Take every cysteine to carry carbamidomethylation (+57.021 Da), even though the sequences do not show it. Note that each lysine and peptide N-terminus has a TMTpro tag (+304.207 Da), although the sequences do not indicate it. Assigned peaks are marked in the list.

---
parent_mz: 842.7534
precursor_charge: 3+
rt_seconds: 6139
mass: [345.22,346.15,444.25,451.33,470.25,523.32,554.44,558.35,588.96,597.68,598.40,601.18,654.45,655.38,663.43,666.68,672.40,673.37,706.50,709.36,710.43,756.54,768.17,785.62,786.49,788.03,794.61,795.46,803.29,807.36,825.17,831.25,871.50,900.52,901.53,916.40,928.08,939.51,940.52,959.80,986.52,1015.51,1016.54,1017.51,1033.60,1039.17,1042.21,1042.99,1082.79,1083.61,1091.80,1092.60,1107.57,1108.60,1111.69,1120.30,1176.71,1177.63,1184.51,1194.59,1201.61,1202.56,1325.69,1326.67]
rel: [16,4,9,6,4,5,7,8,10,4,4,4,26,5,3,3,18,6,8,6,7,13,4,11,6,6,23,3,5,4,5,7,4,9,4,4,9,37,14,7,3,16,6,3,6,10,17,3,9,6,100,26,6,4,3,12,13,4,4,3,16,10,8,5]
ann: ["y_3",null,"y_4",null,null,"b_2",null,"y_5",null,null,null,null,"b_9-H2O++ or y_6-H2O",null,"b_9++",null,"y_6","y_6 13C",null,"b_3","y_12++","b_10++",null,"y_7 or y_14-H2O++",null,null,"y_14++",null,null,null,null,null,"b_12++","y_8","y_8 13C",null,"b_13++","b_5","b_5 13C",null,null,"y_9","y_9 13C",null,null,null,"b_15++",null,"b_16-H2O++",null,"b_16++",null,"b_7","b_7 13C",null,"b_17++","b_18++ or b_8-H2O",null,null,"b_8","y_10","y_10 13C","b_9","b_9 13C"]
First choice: AFWETPASMWDDINNVGLR
Probability: 99%
Theoretical neutral mass: 2525.2334 Da | Precursor mass error: +2.0 ppm | Matched intensity: 72% | Bond coverage: 14 of 18 | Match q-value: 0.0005 | Neutral mass: 2525.238 Da | Residues the ladder does not order: A1-F2, E4-T5, P6-A7, L18-R19

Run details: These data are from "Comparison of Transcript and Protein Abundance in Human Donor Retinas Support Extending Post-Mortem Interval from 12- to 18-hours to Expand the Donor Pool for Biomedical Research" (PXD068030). Species: Homo sapiens. The sample: material: retina (macular punch inferior to fovea); mixed in multiplex: post-mortem interval 12 h and 18 h, 7 donors; fraction: high pH fraction 30% acetonitrile. Cleaved with trypsin. These are CID spectra acquired on Orbitrap Eclipse. Fragment masses are of low resolution, good to about 0.5 m/z.